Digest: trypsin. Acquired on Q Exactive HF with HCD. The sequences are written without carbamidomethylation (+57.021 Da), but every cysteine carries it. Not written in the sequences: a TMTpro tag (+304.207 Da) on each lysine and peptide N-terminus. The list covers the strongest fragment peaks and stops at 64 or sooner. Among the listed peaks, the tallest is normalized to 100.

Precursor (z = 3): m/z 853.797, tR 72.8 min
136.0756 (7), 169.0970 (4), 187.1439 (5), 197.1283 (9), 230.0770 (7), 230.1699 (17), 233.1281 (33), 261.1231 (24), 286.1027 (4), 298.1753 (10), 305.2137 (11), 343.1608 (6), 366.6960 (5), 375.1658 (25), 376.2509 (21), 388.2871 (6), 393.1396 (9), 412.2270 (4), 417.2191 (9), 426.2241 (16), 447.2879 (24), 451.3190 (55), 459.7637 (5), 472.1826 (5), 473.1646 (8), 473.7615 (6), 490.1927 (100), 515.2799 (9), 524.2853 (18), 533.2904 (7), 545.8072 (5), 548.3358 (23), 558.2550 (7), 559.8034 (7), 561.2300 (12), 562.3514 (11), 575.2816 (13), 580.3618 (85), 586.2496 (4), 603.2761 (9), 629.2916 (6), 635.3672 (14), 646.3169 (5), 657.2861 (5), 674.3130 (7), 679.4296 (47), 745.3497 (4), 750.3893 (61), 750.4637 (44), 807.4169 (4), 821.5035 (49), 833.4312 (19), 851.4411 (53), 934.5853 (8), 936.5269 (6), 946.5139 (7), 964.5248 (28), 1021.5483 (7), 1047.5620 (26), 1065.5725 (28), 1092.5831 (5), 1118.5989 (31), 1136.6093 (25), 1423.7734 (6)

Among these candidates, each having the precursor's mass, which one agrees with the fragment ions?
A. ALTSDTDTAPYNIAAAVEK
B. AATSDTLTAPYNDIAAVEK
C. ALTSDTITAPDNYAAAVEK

Option: B; peptide: AATSDTLTAPYNDIAAVEK.

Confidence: 99%
Identified fragments:
| m/z | ion |
|---|---|
| 490.1927 | PYND internal |
| 580.3618 | y2+ |
| 750.3893 | b5+ |
| 451.3190 | y1+ |
| 851.4411 | b6+ |
| 821.5035 | y5+ |
| 679.4296 | y3+ |
| 750.4637 | y4+ |
| 233.1281 | PY-CO internal |
| 1118.5989 | b9-H2O+ |
| 964.5248 | b7+ |
| 1065.5725 | b8+ |
| 1047.5620 | b8-H2O+ |
| 375.1658 | PYN internal |
| 1136.6093 | b9+ |
| 261.1231 | PY internal |
| 447.2879 | b2+ |
| 548.3358 | b3+ |
| 376.2509 | b1+ |
| 833.4312 | b6-H2O+ |
| 635.3672 | b4+ |
| 305.2137 | cleaved tag |
| 562.3514 | y2-H2O+ |
| 393.1396 | YND internal |
| 603.2761 | PYNDI internal |
| 934.5853 | y6+ |
| 946.5139 | b7-H2O+ |
| 230.0770 | ND internal |
| 674.3130 | PYNDIA internal |
| 136.0756 | Imm-Y |
| 343.1608 | NDI internal |
| 936.5269 | a7+ |
| 1423.7734 | y10+ |
| 169.0970 | AP internal |